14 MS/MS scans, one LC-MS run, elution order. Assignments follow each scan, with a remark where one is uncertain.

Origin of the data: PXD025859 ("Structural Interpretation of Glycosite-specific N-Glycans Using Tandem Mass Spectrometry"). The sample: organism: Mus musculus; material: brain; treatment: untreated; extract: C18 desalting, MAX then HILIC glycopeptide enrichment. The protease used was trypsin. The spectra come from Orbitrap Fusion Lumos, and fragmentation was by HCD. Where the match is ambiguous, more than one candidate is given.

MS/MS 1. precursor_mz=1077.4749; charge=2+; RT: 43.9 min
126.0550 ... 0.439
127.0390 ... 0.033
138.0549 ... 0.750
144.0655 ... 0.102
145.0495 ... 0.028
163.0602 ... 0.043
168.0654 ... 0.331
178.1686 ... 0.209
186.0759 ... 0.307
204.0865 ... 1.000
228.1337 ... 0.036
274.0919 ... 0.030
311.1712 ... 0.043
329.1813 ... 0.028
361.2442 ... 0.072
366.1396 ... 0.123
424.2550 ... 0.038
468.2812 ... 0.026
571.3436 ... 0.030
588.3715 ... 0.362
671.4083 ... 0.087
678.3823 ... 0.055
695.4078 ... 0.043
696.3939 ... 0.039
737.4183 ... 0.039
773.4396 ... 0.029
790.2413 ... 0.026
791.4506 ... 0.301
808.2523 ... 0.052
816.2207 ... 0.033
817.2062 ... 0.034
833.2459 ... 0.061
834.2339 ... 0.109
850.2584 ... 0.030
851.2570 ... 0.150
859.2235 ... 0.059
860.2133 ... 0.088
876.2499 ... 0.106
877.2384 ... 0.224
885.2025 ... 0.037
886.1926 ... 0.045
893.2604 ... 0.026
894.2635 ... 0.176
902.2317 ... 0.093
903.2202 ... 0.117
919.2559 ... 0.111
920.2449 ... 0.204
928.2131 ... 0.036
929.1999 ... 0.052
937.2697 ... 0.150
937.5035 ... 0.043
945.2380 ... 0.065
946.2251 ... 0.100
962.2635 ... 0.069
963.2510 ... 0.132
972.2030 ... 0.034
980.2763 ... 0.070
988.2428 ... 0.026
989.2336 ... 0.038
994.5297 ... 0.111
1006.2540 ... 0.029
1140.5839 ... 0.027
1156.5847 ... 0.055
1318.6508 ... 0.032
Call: EDDGTFGEYSDAEDHKPLK picked at isotope +1, probability 55%; something unlisted, probability 45%
Annotated peaks:
937.50,y8
737.42,y6

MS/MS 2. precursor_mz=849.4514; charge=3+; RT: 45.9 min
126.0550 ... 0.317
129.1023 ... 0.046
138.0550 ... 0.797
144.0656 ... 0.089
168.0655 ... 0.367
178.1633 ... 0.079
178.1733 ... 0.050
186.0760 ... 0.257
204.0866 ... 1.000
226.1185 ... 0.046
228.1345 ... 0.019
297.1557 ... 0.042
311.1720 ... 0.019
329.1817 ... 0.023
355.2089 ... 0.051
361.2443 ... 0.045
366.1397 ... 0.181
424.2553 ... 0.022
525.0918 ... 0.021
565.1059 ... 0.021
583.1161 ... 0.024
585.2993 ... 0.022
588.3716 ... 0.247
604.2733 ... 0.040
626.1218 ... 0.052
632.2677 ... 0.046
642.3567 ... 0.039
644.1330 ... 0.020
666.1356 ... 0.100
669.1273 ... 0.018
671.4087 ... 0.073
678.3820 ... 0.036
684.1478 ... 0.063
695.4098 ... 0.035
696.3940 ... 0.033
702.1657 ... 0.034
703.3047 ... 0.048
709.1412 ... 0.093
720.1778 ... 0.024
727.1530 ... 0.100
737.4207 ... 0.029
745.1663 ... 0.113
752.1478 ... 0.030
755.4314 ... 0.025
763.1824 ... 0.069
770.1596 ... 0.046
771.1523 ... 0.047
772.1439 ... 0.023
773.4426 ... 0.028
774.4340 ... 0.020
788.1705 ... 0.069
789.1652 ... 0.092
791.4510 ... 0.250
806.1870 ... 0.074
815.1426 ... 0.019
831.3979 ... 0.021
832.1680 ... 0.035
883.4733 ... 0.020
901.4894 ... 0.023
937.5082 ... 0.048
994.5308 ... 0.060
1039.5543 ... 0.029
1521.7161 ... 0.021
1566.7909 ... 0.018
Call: TKPQAPGTAKPSQQSPAQTPAQQAK, probability 60%; something unlisted, probability 40%
Annotated peaks:
129.10,y1-18
642.36,y6
1039.55,y10
329.18,y3-17
228.13,b4^2+
1566.79,y15

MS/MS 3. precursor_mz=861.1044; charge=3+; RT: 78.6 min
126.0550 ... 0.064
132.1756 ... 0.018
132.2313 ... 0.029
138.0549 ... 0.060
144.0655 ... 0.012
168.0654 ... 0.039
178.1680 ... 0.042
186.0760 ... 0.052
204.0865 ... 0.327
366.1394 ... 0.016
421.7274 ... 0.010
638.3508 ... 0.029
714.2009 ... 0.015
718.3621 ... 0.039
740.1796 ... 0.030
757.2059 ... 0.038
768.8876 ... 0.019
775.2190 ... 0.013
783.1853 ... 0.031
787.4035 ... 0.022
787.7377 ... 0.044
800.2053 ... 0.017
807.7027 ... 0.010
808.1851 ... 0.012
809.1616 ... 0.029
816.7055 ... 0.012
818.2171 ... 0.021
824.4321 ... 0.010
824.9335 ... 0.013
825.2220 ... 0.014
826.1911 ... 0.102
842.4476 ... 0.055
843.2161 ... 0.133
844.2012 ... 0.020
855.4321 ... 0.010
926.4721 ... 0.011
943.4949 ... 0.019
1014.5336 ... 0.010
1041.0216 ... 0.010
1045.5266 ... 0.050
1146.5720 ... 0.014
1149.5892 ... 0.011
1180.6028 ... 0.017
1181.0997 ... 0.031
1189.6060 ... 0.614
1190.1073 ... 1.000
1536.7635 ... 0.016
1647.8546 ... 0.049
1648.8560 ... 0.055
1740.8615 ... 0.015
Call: LPSPTAAPQQSAS(+203.08)QATPVTQGQGR, probability 25%; something unlisted, probability 75%
Annotated peaks:
842.45,y8
638.35,b7
943.49,y9
926.47,y9-17
1149.59,b12
421.73,y8^2+
1014.53,y10
824.43,y8-18
855.43,p-17^3+

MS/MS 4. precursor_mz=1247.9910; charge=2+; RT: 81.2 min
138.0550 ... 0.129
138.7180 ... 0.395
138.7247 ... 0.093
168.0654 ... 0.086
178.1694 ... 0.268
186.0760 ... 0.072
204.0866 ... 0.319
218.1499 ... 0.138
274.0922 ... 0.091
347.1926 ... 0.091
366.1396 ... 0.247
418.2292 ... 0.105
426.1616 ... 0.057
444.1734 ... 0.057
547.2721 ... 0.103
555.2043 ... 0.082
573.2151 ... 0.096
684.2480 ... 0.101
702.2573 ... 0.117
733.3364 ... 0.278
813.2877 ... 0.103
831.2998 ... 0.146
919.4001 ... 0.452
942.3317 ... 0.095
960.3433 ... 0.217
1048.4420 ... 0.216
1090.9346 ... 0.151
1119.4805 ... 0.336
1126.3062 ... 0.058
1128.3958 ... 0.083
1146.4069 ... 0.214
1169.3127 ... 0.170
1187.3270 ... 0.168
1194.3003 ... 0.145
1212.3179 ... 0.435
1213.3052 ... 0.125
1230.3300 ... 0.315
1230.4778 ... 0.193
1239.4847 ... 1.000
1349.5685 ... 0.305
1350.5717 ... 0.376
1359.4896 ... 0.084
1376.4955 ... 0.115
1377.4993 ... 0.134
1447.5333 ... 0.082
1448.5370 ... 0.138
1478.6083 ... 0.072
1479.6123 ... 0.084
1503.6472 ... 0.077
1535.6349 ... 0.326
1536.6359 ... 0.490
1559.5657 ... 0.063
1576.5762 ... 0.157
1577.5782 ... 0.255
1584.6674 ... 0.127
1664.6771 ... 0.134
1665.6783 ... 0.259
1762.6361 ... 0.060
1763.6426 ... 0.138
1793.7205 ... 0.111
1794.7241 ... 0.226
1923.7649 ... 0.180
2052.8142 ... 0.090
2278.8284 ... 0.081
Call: EGEQEEEEGETEAEGEGEEAEAK, probability 99%
Modified residues: none
Mass error: +1.9 ppm
Intensity explained: 63%
Backbone bonds with an ion: 15 of 22
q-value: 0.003
From protein: Neurofilament medium polypeptide (Nefm, P08553)
Annotated peaks:
1239.48,p-17^2+
1536.64,y15 13C
919.40,y9
1350.57,y13 13C
1119.48,y11
1535.63,y15
1349.57,y13
733.34,y7
1665.68,y16 13C
1577.58,b14 13C
1794.72,y17 13C
960.34,b8
1048.44,y10
1146.41,b10
1576.58,b14
831.30,b7
1448.54,b13 13C
218.15,y2
1664.68,y16
1377.50,b12 13C
702.26,b6
1376.50,b12
1793.72,y17
418.23,y4
547.27,y5
813.29,b7-18
684.25,b6-18
573.22,b5
942.33,b8-18
347.19,y3
1479.61,y14 13C
1128.40,b10-18
555.20,b5-18
1447.53,b13
1478.61,y14
1762.64,b16
444.17,b4
426.16,b4-18

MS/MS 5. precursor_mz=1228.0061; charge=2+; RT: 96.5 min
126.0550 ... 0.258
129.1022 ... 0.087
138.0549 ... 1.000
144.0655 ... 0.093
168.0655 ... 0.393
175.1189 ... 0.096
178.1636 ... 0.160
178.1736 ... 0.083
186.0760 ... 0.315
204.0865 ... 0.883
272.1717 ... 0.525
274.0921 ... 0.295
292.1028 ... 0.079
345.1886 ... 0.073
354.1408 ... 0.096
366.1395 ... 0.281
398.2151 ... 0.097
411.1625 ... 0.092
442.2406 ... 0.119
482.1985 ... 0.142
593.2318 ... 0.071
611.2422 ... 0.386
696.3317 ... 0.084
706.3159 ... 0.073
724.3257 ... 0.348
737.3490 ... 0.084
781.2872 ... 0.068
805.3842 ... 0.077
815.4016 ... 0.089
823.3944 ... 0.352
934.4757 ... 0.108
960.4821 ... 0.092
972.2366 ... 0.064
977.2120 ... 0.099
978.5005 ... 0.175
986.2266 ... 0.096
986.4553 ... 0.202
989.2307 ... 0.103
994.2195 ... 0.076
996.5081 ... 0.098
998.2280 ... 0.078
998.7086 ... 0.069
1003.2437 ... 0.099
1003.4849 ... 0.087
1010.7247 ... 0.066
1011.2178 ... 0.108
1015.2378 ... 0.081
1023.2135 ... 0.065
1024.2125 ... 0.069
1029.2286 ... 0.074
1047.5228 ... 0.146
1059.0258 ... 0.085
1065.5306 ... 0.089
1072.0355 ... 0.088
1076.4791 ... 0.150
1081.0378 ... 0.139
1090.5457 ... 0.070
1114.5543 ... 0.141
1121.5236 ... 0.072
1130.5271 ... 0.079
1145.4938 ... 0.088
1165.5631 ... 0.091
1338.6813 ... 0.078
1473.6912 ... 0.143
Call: TDHGAEIVYKS(+79.97)PVVS(+79.97)GDTS(+79.97)PR, probability 95%
Modified residues: phosphorylation on S11, phosphorylation on S15 and phosphorylation on S19
Mass error: +2.8 ppm
Intensity explained: 32%
Backbone bonds with an ion: 10 of 20
Annotated peaks:
272.17,y2
611.24,b6
823.39,b8
724.33,b7
366.14,int. VVS(+79.97)
986.46,b9
1076.48,y10-98
482.20,b5
1114.55,b10
442.24,y4-98
175.12,y1
354.14,b3
411.16,b4
696.33,a7
805.38,b8-18
706.32,b7-18
593.23,b6-18
781.29,y7-98

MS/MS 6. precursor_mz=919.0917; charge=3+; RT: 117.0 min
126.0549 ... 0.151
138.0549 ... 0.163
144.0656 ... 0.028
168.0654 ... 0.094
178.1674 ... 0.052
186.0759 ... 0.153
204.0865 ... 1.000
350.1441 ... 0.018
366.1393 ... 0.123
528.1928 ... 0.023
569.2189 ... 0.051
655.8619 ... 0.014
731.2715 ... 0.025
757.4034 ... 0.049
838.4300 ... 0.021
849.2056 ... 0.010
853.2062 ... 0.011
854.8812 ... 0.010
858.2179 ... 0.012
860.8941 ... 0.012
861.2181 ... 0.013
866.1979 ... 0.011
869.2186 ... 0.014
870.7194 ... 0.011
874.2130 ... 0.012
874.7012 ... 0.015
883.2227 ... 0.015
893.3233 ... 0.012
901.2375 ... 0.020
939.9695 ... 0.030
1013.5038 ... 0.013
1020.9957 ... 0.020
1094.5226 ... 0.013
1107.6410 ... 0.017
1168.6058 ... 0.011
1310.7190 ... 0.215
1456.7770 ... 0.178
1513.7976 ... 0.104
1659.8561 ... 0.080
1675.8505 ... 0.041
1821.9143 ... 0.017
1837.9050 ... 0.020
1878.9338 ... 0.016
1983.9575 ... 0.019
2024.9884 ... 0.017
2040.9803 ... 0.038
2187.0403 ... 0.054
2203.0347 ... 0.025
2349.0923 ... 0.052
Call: no confident match

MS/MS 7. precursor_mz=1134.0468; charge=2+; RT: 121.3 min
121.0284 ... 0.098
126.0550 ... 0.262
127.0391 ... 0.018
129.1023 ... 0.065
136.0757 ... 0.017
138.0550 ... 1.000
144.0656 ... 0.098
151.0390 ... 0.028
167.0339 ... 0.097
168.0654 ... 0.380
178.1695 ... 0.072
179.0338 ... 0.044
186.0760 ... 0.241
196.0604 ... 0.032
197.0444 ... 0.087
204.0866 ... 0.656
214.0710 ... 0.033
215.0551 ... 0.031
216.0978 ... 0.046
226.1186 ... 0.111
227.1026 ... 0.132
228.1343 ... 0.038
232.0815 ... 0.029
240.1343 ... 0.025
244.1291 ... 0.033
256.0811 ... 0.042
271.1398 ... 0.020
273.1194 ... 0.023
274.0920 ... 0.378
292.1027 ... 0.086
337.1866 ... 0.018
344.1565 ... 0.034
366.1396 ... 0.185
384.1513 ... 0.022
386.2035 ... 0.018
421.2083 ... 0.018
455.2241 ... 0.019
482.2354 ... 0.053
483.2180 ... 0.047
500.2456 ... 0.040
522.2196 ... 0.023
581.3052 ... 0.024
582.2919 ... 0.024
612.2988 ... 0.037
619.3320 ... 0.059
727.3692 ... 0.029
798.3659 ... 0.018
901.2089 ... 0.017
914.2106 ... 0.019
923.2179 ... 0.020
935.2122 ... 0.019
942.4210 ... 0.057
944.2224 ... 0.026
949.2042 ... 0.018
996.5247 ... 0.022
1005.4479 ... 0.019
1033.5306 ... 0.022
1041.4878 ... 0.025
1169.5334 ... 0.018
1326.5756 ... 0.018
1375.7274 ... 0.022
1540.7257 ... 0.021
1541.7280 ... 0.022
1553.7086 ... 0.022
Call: GVNTGAVGSYIYDKDPEGTVQP, probability 60%; something unlisted, probability 40%
Annotated peaks:
227.10,y2-17
226.12,y2-18
129.10,a2
482.24,b6-18
483.22,b6-17
500.25,b6
612.30,y6-18
244.13,y2
581.31,b7-18
582.29,b7-17
1541.73,b15 13C
1540.73,b15
271.14,b3
136.08,immonium Y

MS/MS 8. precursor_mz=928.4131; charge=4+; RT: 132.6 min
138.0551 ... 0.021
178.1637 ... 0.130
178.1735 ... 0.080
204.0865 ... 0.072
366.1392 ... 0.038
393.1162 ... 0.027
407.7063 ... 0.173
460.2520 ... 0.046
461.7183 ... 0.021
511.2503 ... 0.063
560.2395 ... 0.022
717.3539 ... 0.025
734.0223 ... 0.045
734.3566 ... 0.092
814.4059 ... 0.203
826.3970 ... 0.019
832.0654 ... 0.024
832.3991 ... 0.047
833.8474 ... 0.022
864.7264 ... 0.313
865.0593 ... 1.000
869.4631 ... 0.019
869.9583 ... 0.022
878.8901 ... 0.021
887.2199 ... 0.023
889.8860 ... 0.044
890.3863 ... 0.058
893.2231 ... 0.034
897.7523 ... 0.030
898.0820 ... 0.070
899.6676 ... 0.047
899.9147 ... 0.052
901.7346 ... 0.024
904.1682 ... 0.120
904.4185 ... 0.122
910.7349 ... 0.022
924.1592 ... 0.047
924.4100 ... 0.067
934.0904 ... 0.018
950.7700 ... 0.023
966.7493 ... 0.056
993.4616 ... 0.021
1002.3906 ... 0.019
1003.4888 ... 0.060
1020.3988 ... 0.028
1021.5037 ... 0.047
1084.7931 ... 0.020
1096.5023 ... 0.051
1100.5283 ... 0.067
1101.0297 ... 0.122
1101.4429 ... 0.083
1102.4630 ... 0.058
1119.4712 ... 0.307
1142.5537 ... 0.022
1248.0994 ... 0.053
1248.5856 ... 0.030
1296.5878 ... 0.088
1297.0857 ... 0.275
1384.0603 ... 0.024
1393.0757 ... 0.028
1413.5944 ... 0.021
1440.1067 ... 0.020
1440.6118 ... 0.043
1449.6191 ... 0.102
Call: EKS(+79.97)PPDQSAVPNT(+79.97)PPST(+79.97)PVKLEEDLPQEPTSR, probability 55%; EKS(+79.97)PPDQSAVPNT(+79.97)PPS(+79.97)TPVKLEEDLPQEPTSR, probability 20%; something unlisted, probability 25%
The doubt is over which residue is modified.
Annotated peaks under the best match:
864.73,y22^3+
1119.47,b10
814.41,y7
407.71,y7^2+
1101.03,y19^2+ 13C
734.36,y19^3+ 13C
1296.59,y22^2+
898.08,y23^3+ 13C
924.41,p-17^4+ 13C
1100.53,y19^2+
511.25,b10-98^2+
890.39,b23^3+
924.16,p-17^4+
1021.50,b10-98
460.25,y4
734.02,y19^3+
1440.61,b25-17^2+
897.75,y23^3+
1020.40,b9
393.12,int. PNT(+79.97)
717.35,y6
1384.06,b24-17^2+
869.96,y15^2+ 13C
560.24,b10^2+
1413.59,b13-98
461.72,b9-98^2+
1440.11,b25-18^2+
869.46,y15^2+
1002.39,b9-18

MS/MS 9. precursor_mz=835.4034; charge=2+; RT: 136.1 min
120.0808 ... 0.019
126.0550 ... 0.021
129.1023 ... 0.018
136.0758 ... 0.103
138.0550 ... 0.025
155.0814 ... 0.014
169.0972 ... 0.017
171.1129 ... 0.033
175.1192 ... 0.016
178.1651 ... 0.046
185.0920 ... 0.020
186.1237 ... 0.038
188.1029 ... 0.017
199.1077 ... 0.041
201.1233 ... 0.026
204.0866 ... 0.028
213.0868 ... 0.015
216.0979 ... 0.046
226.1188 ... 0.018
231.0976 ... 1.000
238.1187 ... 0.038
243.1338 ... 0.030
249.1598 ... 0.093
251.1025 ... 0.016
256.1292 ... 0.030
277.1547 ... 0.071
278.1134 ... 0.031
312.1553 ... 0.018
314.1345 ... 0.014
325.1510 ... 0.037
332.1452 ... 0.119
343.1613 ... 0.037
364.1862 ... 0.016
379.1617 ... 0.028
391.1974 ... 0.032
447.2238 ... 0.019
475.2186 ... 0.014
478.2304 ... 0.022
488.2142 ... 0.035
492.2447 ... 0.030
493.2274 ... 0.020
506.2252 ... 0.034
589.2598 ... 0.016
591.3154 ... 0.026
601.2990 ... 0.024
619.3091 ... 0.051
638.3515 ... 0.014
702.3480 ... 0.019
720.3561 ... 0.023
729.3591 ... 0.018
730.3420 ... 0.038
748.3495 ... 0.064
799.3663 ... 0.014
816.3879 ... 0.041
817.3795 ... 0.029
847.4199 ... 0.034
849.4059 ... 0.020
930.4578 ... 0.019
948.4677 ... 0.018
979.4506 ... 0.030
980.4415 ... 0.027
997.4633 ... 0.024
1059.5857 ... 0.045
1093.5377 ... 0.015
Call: IYNTPSASYLEVTPD, probability 90%
Modified residues: none
Mass error: +2.4 ppm
Intensity explained: 75%
Backbone bonds with an ion: 6 of 14
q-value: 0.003
Annotated peaks:
231.10,y2
332.15,y3
136.08,immonium Y
249.16,a2
277.15,b2
619.31,int. PSASYL
216.10,int. NT
199.11,int. TP
816.39,b8-18
238.12,int. PSA-18
730.34,b7-17
343.16,int. PSAS
506.23,int. PSASY
171.11,int. TP-28
391.20,b3
278.11,int. YN
492.24,b4
243.13,int. LE
979.45,b9-18
256.13,int. PSA
817.38,b8-17
379.16,int. YNT
980.44,b9-17
201.12,int. VT
997.46,b9
493.23,int. SYLE
185.09,int. PS
729.36,b7-18
188.10,int. NT-28
364.19,int. SYL
251.10,int. SY
213.09,y2-18
475.22,b4-17
314.13,y3-18

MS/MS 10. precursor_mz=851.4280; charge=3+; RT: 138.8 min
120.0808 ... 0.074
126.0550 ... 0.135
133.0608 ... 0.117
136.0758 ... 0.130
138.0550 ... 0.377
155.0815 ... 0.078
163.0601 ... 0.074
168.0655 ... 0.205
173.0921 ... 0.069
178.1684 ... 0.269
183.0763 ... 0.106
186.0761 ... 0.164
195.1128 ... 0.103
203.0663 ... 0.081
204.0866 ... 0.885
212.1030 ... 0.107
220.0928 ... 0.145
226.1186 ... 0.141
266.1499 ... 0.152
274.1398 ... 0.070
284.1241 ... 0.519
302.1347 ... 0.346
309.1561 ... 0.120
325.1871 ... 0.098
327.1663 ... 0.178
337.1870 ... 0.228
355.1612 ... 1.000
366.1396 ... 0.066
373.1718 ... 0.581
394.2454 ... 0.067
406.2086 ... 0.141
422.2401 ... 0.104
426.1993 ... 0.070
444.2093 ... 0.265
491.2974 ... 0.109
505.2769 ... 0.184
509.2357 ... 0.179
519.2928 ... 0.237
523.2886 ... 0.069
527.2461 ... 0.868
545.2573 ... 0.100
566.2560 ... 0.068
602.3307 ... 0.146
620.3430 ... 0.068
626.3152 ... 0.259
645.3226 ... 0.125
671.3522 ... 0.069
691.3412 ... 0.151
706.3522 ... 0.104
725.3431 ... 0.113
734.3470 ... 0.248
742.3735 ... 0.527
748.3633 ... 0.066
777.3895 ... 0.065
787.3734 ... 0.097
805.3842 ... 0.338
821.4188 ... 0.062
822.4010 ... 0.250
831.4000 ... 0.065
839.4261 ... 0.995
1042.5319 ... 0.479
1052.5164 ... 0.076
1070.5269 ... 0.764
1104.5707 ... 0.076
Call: MAAY(+79.97)KLVLIRHGESAWNLENR picked at isotope +1, probability 25%; MAAYKLVLIRHGES(+79.97)AWNLENR picked at isotope +1, probability 20%; something unlisted, probability 55%
The doubt is over which residue is modified.
Annotated peaks under the best match:
839.43,y14-17^2+
266.15,y4^2+
136.08,immonium Y
645.32,y5
620.34,b10^2+
831.40,y6

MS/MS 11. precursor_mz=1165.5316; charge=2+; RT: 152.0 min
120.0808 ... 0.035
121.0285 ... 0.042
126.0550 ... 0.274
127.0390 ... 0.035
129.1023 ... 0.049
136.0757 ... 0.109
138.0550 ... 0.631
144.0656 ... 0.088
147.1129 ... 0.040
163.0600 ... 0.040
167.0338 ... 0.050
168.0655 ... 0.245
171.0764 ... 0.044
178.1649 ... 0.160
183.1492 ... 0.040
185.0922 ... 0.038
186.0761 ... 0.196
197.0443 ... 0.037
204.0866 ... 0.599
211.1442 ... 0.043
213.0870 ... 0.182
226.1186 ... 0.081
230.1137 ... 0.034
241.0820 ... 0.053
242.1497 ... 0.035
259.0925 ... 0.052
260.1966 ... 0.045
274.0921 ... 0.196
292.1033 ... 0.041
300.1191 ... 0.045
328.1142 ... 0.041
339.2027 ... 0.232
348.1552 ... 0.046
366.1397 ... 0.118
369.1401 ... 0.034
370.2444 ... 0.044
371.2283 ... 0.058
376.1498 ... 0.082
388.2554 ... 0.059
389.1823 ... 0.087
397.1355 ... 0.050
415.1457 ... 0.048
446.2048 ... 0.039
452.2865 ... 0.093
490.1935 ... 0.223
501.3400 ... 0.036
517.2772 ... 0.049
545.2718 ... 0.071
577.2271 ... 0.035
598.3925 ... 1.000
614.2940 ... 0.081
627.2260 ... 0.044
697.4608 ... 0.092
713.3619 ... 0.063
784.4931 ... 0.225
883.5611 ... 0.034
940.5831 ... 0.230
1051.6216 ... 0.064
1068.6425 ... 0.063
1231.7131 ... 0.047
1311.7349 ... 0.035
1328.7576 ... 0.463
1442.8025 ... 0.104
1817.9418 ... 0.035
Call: EESS(+79.97)PDYNPYQGVSVPLQLK, probability 70%; EES(+79.97)SPDYNPYQGVSVPLQLK, probability 30%
The doubt is over which residue is modified.
From protein: Secretogranin-2 (Scg2, Q03517)
Annotated peaks under the best match:
598.39,y5
1328.76,y12
339.20,int. PLQ
940.58,y9
784.49,y7
490.19,int. PDYN
136.08,immonium Y
1442.80,y13
452.29,int. PLQL
697.46,y6
389.18,int. PYQ
376.15,int. PDY
545.27,int. PYQGV
1051.62,y10-17
1068.64,y10
388.26,y3
371.23,y3-17
241.08,b2-18
259.09,b2
129.10,y1-18
415.15,b4-98
1231.71,y11
260.20,y2
370.24,y3-18
627.23,b6-98
328.11,b3-18
147.11,y1
446.20,int. PYQG
501.34,y4
1311.73,y12-17
1817.94,y16
883.56,y8

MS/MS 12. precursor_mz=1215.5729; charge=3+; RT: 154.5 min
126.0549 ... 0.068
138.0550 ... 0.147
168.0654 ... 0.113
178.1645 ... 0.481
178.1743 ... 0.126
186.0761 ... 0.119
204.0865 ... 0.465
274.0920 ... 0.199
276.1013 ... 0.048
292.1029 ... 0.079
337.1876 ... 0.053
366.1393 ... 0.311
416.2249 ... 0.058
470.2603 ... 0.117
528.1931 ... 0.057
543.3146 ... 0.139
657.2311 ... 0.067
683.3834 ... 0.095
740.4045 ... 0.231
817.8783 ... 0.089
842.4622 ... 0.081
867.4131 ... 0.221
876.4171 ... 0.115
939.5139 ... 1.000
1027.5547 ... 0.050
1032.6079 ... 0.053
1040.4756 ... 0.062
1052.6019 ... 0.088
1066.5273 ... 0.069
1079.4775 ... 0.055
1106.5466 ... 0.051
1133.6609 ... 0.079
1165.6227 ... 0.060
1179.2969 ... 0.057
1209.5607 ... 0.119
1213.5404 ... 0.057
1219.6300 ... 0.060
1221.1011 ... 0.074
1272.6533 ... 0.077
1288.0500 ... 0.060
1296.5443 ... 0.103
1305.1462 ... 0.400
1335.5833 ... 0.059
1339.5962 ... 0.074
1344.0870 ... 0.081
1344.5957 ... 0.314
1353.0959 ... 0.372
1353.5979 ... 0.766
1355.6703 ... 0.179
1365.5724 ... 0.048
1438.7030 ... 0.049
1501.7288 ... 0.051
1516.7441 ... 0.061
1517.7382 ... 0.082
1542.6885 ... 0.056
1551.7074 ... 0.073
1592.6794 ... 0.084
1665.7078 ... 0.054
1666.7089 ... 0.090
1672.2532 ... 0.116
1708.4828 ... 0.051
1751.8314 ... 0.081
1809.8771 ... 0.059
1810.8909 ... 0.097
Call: GHDLSPLASDILTNTSGSMDEGDDYLPPTTPAVEK picked at isotope +1, probability 60%; something unlisted, probability 40%
Annotated peaks:
939.51,y9
1353.60,b26^2+ 13C
1353.10,b26^2+
1344.60,b26-18^2+ 13C
543.31,y5
1209.56,p-17^3+
470.26,y9^2+
1296.54,b25^2+
1052.60,y10
842.46,y8
1344.09,b26-18^2+
292.10,b3-18
1219.63,b12
1288.05,b25-17^2+
1542.69,b30-17^2+
1106.55,b11
276.10,int. GSM

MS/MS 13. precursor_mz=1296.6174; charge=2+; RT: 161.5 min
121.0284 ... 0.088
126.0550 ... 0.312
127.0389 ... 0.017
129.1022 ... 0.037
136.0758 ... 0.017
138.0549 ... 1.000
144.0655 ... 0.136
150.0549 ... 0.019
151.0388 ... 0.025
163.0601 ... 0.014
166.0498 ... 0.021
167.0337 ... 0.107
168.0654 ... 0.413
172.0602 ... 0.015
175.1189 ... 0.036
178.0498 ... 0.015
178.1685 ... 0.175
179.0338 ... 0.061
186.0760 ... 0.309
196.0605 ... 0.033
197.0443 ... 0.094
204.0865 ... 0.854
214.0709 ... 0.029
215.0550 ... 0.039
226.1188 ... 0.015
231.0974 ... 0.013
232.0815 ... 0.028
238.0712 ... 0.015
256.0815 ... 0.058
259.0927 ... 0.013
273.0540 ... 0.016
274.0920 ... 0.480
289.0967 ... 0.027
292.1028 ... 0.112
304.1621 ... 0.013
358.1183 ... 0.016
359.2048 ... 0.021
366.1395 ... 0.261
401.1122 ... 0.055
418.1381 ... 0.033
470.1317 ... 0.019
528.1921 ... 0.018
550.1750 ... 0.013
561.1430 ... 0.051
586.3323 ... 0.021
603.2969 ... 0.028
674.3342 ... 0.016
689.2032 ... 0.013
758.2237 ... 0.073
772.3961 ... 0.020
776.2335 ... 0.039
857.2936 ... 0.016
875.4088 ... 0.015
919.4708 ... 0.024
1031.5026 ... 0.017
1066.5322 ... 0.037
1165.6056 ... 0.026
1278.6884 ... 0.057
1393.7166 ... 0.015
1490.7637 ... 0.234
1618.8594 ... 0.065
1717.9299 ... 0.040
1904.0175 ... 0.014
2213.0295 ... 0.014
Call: C(+39.99)EQC(+57.02)QSVVKPDIVFFGENLPSR, probability 40%; something unlisted, probability 60%
Annotated peaks:
1490.76,y13
758.22,b6-18
1618.86,y14
1278.69,y11
401.11,b3
561.14,b4
1717.93,y15
776.23,b6
1066.53,y9
175.12,y1
1165.61,y10
919.47,y8
586.33,y5
359.20,y3
772.40,y7
857.29,b7-18
273.05,b2
1393.72,y12
1904.02,y17
689.20,b5

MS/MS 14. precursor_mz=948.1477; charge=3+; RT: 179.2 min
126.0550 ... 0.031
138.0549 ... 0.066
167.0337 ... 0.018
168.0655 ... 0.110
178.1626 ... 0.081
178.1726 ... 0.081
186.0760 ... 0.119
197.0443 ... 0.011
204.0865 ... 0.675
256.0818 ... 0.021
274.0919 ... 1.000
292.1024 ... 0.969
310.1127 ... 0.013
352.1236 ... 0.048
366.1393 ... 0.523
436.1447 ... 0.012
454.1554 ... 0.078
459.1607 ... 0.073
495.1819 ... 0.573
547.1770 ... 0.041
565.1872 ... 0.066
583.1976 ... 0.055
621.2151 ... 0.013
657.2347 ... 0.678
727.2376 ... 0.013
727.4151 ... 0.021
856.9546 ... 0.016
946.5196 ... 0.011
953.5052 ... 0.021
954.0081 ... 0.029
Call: no reliable match